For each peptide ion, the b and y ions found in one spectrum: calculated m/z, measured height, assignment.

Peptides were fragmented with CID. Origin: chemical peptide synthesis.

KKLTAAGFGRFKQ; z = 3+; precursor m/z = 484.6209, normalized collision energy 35
129.102 1 b2++
138.089 1 y2++
147.076 6 y1
257.197 3 b2
271.687 1 b5++
275.171 1 y2
289.674 1 y4++
307.205 2 b6++
335.716 1 b7++
370.281 2 b3
391.719 7 y6++
409.250 2 b8++
420.230 10 y7++
422.240 2 y3
437.761 1 b9++
455.748 9 y8++
471.329 3 b4
491.267 3 y9++
515.811 3 b10++
541.791 21 y10++
542.366 21 b5
578.341 2 y4
589.346 10 b11++
598.333 67 y11++
613.403 6 b6
635.362 12 y5
653.393 100 b12++
662.380 67 y12++
670.425 4 b7
782.431 4 y6
817.493 1 b8
839.452 8 y7
874.515 1 b9
910.489 2 y8
981.526 2 y9
1030.616 1 b10
1082.574 1 y10
1177.684 1 b11
1195.658 1 y11

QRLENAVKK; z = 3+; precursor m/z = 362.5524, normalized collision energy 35
143.087 1 b2++
147.113 4 y1
187.642 1 y3++
223.160 1 y4++
264.150 2 b4++
275.208 1 y2
280.182 4 y5++
285.167 6 b2
321.172 3 b5++
344.703 16 y6++
356.690 100 b6++
374.276 4 y3
398.251 1 b3
401.245 1 y7++
406.225 1 b7++
445.313 4 y4
479.296 9 y8++
527.294 4 b4
559.356 1 y5
641.337 1 b5
712.374 1 b6
801.483 1 y7
811.442 1 b7

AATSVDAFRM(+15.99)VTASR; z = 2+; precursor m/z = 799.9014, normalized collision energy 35
244.129 2 b3
262.151 3 y2
331.161 2 b4
333.188 5 y3
430.230 2 b5
434.236 4 y4
460.235 1 b9++
492.258 2 y8++
527.777 100 y9++
533.304 4 y5
545.257 3 b6
583.287 2 b11++
585.290 6 y10++
616.294 15 b7
634.824 8 y11++
669.330 4 b13++
678.340 9 y12++
680.340 9 y6
728.864 6 y13++
763.362 6 b8
764.383 5 y14++
836.441 1 y7
919.463 10 b9
983.509 1 y8
1054.546 5 y9
1066.499 3 b10
1165.567 6 b11
1169.573 1 y10
1266.615 4 b12
1268.642 1 y11
1337.652 7 b13
1355.674 1 y12
1424.684 11 b14
1456.721 1 y13

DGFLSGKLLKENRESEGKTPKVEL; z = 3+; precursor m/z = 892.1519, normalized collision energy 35
261.145 1 y2
320.124 16 b3
343.708 2 y6++
353.182 1 b7++
360.213 2 y3
409.724 1 b8++
433.208 2 b4
436.266 2 y8++
466.266 1 b9++
488.308 6 y4
520.240 5 b5
530.313 1 b10++
544.303 2 y10++
577.262 2 b6
585.361 52 y5
686.408 16 y6
705.357 7 b7
729.907 13 b13++
743.897 44 y13++
808.418 18 y14++
814.503 4 y7
818.441 14 b8
837.944 7 b15++
871.525 30 y8
872.465 34 y15++
902.465 22 b16++
929.007 27 y16++
931.525 17 b9
985.549 50 y17++
995.024 54 b18++
1000.567 4 y9
1045.547 37 b19++
1049.597 13 y18++
1059.620 7 b10
1078.108 57 y19++
1087.599 9 y10
1094.074 3 b20++
1121.624 100 y20++
1158.121 27 b21++
1178.166 35 y21++
1188.662 18 b11
1207.656 14 b22++
1216.642 5 y11
1251.700 3 y22++
1272.177 2 b23++
1280.211 1 y23++
1302.705 3 b12
1372.743 2 y12
1458.806 1 b13
1486.786 1 y13
1587.849 1 b14
1615.829 1 y14
1743.924 1 y15
1857.008 1 y16
1860.945 1 b17

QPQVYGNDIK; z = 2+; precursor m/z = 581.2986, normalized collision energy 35
226.119 1 b2
260.197 11 y2
354.177 1 b3
355.179 2 y6++
375.224 3 y3
453.246 1 b4
468.743 13 y8++
489.267 4 y4
517.269 1 y9++
546.288 91 y5
616.309 1 b5
673.330 1 b6
709.352 100 y6
787.373 1 b7
808.420 15 y7
902.400 8 b8
936.479 3 y8
1015.484 2 b9

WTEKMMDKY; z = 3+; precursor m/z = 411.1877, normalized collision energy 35
182.081 11 y1
213.105 1 y3++
273.140 1 b4++
278.625 5 y4++
288.134 12 b2
310.176 8 y2
338.660 2 b5++
344.146 18 y5++
404.180 1 b6++
408.193 1 y6++
417.177 1 b3
425.203 22 y3
461.694 2 b7++
472.714 82 y7++
523.238 100 y8++
545.272 3 b4
556.244 26 y4
676.312 1 b5
687.284 5 y5
815.379 1 y6
922.380 1 b7

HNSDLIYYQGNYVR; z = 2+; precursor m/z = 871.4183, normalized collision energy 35
252.109 7 b2
274.187 2 y2
339.141 3 b3
422.203 1 b7++
437.251 9 y3
450.222 1 y7++
454.168 16 b4
551.294 6 y4
567.252 17 b5
588.296 1 y9++
596.275 1 b10++
608.315 25 y5
653.297 4 b11++
680.336 44 b6
702.351 1 y11++
736.374 27 y6
784.362 1 b13++
802.889 2 y13++
843.400 27 b7
899.437 47 y7
1006.463 13 b8
1062.500 100 y8
1134.521 13 b9
1175.584 37 y9
1191.543 2 b10
1288.668 23 y10
1305.586 3 b11
1403.695 10 y11
1468.649 3 b12
1490.727 43 y12
1567.718 5 b13
1604.770 14 y13

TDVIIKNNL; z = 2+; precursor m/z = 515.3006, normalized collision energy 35
217.082 24 b2
246.145 2 y2
301.187 1 y5++
316.150 58 b3
357.729 1 y6++
360.188 4 y3
407.263 11 y7++
429.234 60 b4
449.753 27 b8++
464.777 1 y8++
488.283 62 y4
542.318 38 b5
601.367 100 y5
670.413 2 b6
714.451 79 y6
784.456 4 b7
813.519 45 y7
898.499 9 b8
928.546 1 y8

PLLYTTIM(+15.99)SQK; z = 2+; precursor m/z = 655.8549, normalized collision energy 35
211.144 28 b2
275.171 1 y2
324.228 38 b3
362.189 14 y6++
362.203 14 y3
412.713 1 y7++
487.292 21 b4
494.244 1 y8++
509.239 17 y4
550.786 4 y9++
588.339 10 b5
607.328 2 y10++
622.323 18 y5
689.387 4 b6
723.371 36 y6
802.471 4 b7
824.418 89 y7
949.506 9 b8
987.482 100 y8
1036.538 9 b9
1100.566 89 y9
1164.597 4 b10
1213.650 8 y10

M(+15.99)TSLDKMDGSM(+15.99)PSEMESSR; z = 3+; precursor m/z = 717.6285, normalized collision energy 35
239.616 1 y4++
249.090 4 b2
262.151 2 y2
305.137 1 y5++
336.122 1 b3
349.183 5 y3
369.658 1 y6++
412.188 2 b7++
413.174 3 y7++
449.206 3 b4
461.700 74 y8++
469.702 48 b8++
478.226 10 y4
498.212 2 b9++
535.218 12 y9++
541.728 10 b10++
564.233 6 b5
578.734 6 y10++
607.245 20 y11++
609.266 17 y5
615.246 23 b11++
663.772 12 b12++
664.758 13 y12++
692.328 10 b6
707.288 11 b13++
730.279 7 y13++
738.309 7 y6
771.810 3 b14++
794.326 5 y14++
823.369 7 b7
825.341 10 y7
837.330 6 b15++
851.839 16 y15++
901.851 4 b16++
908.382 17 y16++
922.393 100 y8
938.396 32 b8
945.367 9 b17++
951.898 32 y17++
988.883 2 b18++
995.417 3 b9
1002.421 8 y18++
1069.429 1 y9
1082.449 6 b10
1156.461 1 y10
1213.482 9 y11
1229.485 22 b11
1459.550 1 y13

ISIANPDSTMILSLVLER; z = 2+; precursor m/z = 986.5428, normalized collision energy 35
304.162 2 y2
314.207 1 b3
385.245 3 b4
417.246 15 y3
499.287 10 b5
516.314 32 y4
537.323 1 y9++
596.340 1 b6
629.398 20 y5
631.363 1 y11++
711.367 3 b7
716.430 41 y6
737.403 5 y13++
794.424 7 y14++
798.399 2 b8
829.514 40 y7
829.943 40 y15++
886.485 8 y16++
899.447 3 b9
930.001 5 y17++
942.598 23 y8
1030.487 5 b10
1073.639 13 y9
1143.571 10 b11
1174.686 10 y10
1256.656 6 b12
1261.718 10 y11
1343.688 5 b13
1376.745 3 y12
1456.772 11 b14
1473.798 100 y13
1555.840 8 b15
1587.841 18 y14
1658.878 5 y15
1668.924 2 b16
1771.962 1 y16
1797.967 3 b17

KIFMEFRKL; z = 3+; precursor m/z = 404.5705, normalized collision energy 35
132.102 1 y1
195.131 1 b3++
208.653 1 y3++
242.186 1 b2
260.197 1 y2
282.187 57 y4++
325.173 1 b5++
346.708 1 y5++
389.255 2 b3
398.707 1 b6++
412.228 4 y6++
416.298 2 y3
476.757 3 b7++
485.763 69 y7++
520.295 1 b4
542.305 100 y8++
563.366 5 y4
649.338 5 b5
692.409 5 y5
796.406 1 b6
823.449 4 y6
952.507 1 b7
970.518 1 y7